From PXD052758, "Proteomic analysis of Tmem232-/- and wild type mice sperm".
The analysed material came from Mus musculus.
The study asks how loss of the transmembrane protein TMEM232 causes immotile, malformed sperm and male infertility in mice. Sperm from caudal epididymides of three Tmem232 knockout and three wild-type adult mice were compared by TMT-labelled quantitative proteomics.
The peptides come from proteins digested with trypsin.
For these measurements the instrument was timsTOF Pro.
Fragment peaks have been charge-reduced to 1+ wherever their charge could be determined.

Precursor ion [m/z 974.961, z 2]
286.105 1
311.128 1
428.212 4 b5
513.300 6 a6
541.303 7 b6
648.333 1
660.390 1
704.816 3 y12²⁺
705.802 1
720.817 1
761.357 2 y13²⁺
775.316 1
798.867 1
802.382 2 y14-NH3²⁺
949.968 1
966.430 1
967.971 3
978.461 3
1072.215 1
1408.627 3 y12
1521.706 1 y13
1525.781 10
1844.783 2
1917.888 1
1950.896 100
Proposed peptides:
  EAGAVLPEQYQEDASDVK | 0.60